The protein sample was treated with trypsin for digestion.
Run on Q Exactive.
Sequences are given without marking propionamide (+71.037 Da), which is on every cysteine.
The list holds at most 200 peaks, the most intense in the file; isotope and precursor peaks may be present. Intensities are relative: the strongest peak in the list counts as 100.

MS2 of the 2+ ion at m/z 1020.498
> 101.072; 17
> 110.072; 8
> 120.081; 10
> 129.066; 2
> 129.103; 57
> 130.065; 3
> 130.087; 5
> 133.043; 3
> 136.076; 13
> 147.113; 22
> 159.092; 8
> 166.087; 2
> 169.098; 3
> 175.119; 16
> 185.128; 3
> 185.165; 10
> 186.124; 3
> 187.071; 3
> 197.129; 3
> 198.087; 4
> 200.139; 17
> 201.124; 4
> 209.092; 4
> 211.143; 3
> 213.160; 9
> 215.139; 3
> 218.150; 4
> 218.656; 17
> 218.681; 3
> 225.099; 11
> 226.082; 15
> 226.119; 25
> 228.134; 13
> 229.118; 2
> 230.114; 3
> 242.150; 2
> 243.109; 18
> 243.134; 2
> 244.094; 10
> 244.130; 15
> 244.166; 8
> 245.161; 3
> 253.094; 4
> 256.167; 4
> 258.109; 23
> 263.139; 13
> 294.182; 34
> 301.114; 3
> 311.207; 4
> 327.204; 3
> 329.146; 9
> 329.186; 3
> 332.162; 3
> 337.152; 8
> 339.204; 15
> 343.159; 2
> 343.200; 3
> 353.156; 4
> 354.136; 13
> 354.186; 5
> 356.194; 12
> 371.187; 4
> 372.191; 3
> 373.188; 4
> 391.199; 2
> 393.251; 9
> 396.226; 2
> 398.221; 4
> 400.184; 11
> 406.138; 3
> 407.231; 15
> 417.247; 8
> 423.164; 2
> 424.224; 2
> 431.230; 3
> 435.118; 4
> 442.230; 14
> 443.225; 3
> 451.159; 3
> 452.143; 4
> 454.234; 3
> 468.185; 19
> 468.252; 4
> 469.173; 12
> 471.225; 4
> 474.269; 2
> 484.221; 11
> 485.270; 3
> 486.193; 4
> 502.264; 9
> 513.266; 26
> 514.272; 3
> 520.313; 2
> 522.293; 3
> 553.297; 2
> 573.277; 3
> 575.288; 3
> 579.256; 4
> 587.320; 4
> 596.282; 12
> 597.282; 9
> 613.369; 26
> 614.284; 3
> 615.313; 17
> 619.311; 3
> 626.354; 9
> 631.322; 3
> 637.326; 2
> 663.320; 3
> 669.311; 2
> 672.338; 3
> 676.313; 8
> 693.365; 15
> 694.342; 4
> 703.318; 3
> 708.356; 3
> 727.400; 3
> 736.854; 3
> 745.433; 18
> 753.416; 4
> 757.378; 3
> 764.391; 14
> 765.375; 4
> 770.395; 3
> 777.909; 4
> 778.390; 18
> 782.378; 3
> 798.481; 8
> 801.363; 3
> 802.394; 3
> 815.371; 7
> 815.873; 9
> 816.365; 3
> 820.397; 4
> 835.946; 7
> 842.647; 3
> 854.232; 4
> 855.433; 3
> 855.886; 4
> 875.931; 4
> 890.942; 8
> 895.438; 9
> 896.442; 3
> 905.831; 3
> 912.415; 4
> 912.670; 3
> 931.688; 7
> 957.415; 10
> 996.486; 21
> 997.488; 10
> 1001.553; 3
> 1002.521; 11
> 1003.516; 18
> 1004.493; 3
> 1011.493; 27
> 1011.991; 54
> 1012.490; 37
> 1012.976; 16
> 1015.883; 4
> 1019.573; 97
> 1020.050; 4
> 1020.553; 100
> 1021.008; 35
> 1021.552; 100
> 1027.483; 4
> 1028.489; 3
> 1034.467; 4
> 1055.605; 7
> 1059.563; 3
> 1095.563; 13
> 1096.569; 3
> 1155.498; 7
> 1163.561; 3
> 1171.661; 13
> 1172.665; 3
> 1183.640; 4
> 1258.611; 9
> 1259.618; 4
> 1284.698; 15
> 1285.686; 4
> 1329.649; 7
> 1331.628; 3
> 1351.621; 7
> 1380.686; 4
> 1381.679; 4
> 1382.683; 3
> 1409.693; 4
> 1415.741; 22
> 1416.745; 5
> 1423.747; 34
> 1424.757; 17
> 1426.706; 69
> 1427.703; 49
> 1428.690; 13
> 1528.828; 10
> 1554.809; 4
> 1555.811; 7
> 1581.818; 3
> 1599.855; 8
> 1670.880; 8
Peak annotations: y1 = 147.11, y2 = 294.18, y3 = 393.25, y4 = 522.29, y6 = 693.37, y7 = 764.39, y8 = 895.44, y9 = 996.49, y10 = 1095.56, y11 = 1258.61, y12 = 1329.65, y13 = 1426.71, y14 = 1554.81, y14^2+ = 777.91, b2 = 243.11, b4 = 486.19, b5 = 614.28, b7 = 782.38, b10^2+ = 573.28, y1-H2O = 129.10, y1-NH3 = 130.09, y5-NH3 = 619.31, y13-NH3 = 1409.69, y16-NH3^2+ = 890.94, b2-H2O = 225.10, b2-NH3 = 226.08, b3-H2O = 353.16, b3-NH3 = 354.14, b4-H2O = 468.19, b4-NH3 = 469.17, b5-H2O = 596.28, b9-NH3 = 1027.48, b15-H2O^2+ = 815.37, b15-NH3^2+ = 815.87, a1 = 101.07, parent-H2O^2+ = 1011.49, parent-NH3^2+ = 1011.99, internal-GNE = 301.11, internal-PAY = 332.16, internal-QDK = 372.19, internal-GNEV = 400.18, internal-PAYV = 431.23, internal-PAYVTM = 663.32, imm F = 120.08, imm Y = 136.08, b5-H2O iso1 = 597.28, y8 iso1 = 896.44, y9 iso1 = 997.49, parent-NH3^2+ iso1 = 1012.49, b9-NH3 iso1 = 1028.49, y10 iso1 = 1096.57, y11 iso1 = 1259.62, y13 iso1 = 1427.70, y14 iso1 = 1555.81
Possible peptides:
  QNQDKPAYVTMAGNEVFK, high, 99%
Modifications: none
Elemental formula: C89H138N24O29S
Matched intensity: 36%
Bonds covered: 14 of 17
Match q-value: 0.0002
Order not shown by the fragments: Q1-N2, Q3-D4, G13-N14